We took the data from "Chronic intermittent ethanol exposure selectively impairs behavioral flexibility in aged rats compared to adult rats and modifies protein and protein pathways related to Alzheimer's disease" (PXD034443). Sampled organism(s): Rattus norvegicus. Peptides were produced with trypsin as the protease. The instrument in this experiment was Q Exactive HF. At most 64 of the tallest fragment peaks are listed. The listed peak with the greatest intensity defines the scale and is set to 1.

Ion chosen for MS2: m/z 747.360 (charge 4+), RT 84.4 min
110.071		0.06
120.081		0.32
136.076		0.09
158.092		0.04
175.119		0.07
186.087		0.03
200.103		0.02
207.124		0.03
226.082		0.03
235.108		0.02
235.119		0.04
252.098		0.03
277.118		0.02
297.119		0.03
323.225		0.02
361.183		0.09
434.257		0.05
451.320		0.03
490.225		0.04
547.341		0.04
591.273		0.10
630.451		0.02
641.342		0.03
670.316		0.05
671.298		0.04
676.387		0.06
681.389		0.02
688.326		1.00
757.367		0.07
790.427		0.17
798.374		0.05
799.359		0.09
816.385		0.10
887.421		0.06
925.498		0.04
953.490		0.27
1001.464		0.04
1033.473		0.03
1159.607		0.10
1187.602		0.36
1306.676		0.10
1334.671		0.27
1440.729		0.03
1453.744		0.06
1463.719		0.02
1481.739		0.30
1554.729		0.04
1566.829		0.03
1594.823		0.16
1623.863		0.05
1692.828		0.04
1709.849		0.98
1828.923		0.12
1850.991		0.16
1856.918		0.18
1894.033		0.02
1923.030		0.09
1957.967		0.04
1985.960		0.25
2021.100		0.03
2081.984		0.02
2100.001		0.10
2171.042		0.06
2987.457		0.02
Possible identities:
  [+304.2071]-EIENYPHFFLDFENAQPTEGER (near certain)
Monoisotopic mass: 2985.4106 Da
Bond coverage: 19 of 21
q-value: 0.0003
Observed mass: 2985.411 Da
Order not shown by the fragments: P6-H7, G20-E21
Peak assignments: y6 at 688.33; b11 at 1709.85; b7 at 1187.60; immonium F at 120.08; b9 at 1481.74; b5 at 953.49; b8 at 1334.67; b13 at 1985.96; b12 at 1856.92; b4 at 790.43; b10 at 1594.82; a12 at 1828.92; a8 at 1306.68; b14 at 2100.00; y5 at 591.27; a7 at 1159.61; y7 at 816.39; immonium Y at 136.08; y3 at 361.18; y7-NH3 at 799.36; y1 at 175.12; int PHFFLD at 757.37; a9 at 1453.74; immonium H at 110.07; b15 at 2171.04; y8 at 887.42; b3 at 676.39; b1 at 434.26; y7-H2O at 798.37; y6-H2O at 670.32; y4 at 490.23; y1-NH3 at 158.09; int PH at 235.12; b2 at 547.34; y9 at 1001.46; b11-NH3 at 1692.83; a5 at 925.50; a13 at 1957.97; y6-NH3 at 671.30; int PH-CO at 207.12; a10 at 1566.83; int NA at 186.09; int FE at 277.12; b14-H2O at 2081.98; int AQ at 200.10; b9-H2O at 1463.72